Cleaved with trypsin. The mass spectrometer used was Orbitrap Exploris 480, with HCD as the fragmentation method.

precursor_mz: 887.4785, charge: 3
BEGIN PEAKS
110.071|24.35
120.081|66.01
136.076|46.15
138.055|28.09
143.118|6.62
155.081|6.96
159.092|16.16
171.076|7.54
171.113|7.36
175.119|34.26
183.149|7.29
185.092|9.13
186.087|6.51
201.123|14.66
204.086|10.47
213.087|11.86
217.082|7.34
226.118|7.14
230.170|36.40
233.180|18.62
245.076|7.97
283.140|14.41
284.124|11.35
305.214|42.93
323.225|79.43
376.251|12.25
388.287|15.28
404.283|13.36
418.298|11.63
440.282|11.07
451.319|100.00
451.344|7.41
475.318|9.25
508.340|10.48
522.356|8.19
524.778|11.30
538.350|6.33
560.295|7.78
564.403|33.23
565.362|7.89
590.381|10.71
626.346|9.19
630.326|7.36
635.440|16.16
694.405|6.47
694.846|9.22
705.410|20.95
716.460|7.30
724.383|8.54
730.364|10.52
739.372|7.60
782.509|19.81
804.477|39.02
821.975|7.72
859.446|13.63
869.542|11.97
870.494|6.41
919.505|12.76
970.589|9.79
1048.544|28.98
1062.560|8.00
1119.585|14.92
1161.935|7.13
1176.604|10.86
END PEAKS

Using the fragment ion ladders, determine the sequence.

The precursor appears at m/z 887.4785 with charge 3+; its neutral mass is 2659.414 Da.

y series, reading in from the C-terminus, initial value water plus a proton (19.018):
y1 451.319: +432.301 = K(+304.21)
y2 564.403: +113.084 = L/I
y3 635.440: +71.037 = A
y4 782.509: +147.069 = F
y5 869.542: +87.033 = S
y6 970.589: +101.047 = T
Delta (MH+ - last y): 1689.83 = a stretch of undetermined residues

b ladder as read from the N-terminus, with a proton (1.007) as the base:
b1 376.251: +375.244 = A with the terminal +304.21
b3 590.381: +214.130 = a gap that fits L/I + T (order open)
b4 705.410: +115.029 = D
b5 804.477: +99.067 = V
b6 919.505: +115.028 = D
b7 1048.544: +129.039 = E
b8 1119.585: +71.041 = A
b9 1176.604: +57.019 = G

b 1176.604 plus y 970.589 differs from the neutral mass plus two protons by 514.24 = a stretch of undetermined residues

Putting the steps together: [TMTpro]-A<gap 214.130>DVDEAG<gap 514.24>TSFALK[TMTpro]. This is not a full sequence. L stands for leucine or isoleucine, which have the same mass.

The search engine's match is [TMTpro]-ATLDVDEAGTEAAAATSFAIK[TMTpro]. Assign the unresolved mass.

The gap of 214.130 is TL, calculated 214.132.
The gap of 514.24 is TEAAAA, calculated 514.239.
Peptide mass: 2659.420 Da (calculated).

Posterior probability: 99%
Peak annotations: 451.319 y1, 564.403 y2, 635.440 y3, 782.509 y4, 869.542 y5, 970.589 y6, 376.251 b1, 590.381 b3, 705.410 b4, 804.477 b5, 919.505 b6, 1048.544 b7, 1119.585 b8, 1176.604 b9, 120.081 immonium F, 305.214 whole tag